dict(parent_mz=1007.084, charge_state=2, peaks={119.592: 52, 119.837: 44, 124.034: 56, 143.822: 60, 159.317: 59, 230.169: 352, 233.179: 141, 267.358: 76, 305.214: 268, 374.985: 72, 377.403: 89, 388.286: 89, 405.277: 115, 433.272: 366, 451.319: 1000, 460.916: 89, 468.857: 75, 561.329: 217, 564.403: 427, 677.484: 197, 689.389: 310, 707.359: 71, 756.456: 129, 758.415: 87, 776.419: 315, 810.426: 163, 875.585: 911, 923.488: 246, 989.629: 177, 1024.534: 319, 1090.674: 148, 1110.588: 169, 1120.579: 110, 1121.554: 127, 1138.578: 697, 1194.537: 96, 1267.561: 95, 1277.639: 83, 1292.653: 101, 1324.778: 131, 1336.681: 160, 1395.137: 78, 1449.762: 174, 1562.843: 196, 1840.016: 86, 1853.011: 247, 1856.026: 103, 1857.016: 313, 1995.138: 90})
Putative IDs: {"[TMTpro]-QQQSFTNPTLIK[TMTpro]": "confident"}
Modified residues: a TMTpro tag on the N-terminus and a TMTpro tag on K12 | Explained intensity: 69% | Protein: Peroxisomal membrane protein PEX13 (Pex13, Q9D0K1) | Residues: 353-364 | Taxon: Mus musculus | Observed mass: 2012.153 Da | Stretches of unproven order: P8-T9
Identified fragments:
- y_1+, 451.319
- y_5+, 875.585
- b_7+, 1138.578
- y_2+, 564.403
- b_1+, 433.272
- b_6+, 1024.534
- b_4+, 776.419
- b_3+, 689.389
- cleaved tag, 305.214
- b_5+, 923.488
- b_2+, 561.329
- y_3+, 677.484
- b_11+, 1562.843
- y_6+, 989.629
- b_10+, 1449.762
- a_7+, 1110.588
- b_9+, 1336.681
- y_7+, 1090.674
- y_9+, 1324.778
- b_7-NH3+, 1121.554
- a_1+, 405.277
- b_4-H2O+, 758.415

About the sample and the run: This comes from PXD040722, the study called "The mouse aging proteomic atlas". The sample under study is from Mus musculus. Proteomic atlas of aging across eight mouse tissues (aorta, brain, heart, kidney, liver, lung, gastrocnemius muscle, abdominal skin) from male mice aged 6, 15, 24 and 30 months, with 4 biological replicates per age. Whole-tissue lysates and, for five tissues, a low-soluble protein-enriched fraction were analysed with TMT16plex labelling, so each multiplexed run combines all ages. The protease used was trypsin. The instrument in this experiment was Orbitrap Fusion Lumos.